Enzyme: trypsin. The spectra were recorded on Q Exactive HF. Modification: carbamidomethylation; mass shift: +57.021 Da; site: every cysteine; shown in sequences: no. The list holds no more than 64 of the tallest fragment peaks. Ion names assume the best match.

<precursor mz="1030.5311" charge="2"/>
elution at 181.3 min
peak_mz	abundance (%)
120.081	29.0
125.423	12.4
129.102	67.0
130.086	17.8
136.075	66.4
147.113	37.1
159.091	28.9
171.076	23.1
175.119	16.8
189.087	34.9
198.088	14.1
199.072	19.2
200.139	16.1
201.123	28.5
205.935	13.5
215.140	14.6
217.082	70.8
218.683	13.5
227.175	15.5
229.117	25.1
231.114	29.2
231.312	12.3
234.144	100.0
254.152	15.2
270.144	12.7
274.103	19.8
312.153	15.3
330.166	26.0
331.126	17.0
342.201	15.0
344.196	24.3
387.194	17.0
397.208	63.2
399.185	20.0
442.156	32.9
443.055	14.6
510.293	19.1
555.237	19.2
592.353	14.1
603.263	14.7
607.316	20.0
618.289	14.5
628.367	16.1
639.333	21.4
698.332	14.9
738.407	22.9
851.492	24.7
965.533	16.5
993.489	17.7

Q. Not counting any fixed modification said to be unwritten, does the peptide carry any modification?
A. No reportable modification.

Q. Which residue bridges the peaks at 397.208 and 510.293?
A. Observed difference: 113.085. Matching residue: leucine or isoleucine (L/I). Residue mass: 113.084.

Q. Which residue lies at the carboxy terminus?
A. That is lysine (K).

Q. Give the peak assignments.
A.
y_1 147.113
y_2 234.144
y_3 397.208
y_4 510.293
y_5 639.333
y_6 738.407
y_7 851.492
b_2 217.082
b_3 330.166
b_6 603.263
y_1-H2O 129.102
y_1-NH3 130.086
b_2-H2O 199.072
b_3-H2O 312.153
b_4-H2O 399.185
b_7-H2O 698.332
a_2 189.087
int. LS 201.123
int. LI 227.175
int. DL 229.117
int. SAD 274.103
int. IVE 342.201
Y immonium 136.075

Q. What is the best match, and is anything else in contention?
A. TDLSADINEHLIVELYSK (confidence 99%)

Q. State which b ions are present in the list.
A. b2, b3 and b6.